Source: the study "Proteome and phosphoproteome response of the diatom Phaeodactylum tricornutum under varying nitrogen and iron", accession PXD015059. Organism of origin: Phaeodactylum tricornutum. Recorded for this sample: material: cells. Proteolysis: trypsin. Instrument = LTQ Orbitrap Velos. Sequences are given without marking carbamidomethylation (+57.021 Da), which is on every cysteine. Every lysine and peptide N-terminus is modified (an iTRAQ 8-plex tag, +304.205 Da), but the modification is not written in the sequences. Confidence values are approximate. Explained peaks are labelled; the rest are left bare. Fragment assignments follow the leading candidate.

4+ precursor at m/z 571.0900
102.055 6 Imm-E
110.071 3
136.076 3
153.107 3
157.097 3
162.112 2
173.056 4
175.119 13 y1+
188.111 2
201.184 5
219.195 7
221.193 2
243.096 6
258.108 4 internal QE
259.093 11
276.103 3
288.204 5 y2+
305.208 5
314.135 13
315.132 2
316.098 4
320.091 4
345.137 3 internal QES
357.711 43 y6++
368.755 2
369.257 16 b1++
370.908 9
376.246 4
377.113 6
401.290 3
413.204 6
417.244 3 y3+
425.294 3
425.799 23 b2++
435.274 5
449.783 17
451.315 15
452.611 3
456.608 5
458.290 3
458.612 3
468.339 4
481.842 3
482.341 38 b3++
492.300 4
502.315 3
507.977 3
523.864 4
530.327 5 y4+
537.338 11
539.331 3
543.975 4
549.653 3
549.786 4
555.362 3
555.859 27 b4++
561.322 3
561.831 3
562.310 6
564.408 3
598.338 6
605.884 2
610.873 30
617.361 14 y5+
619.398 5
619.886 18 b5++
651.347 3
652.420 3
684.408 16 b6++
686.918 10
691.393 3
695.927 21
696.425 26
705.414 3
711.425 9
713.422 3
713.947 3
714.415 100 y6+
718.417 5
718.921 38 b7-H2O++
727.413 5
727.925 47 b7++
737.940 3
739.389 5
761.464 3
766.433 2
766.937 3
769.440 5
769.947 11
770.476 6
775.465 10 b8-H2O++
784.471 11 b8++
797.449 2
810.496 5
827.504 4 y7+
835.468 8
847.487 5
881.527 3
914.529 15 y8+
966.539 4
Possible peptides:
- KLLM(ox)QESLPSLELR (confidence 99%)
Modified residues: oxidation on M4; Elemental formula: C87[13C]14H177N25[15N]2O29S; Calculated monoisotopic mass: 2280.3337 Da; Matched intensity: 52%; Backbone bonds with an ion: 13 of 13; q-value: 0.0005; Source protein: Biotin carboxylase (ACC2, B7GEB5); Order not shown by the fragments: none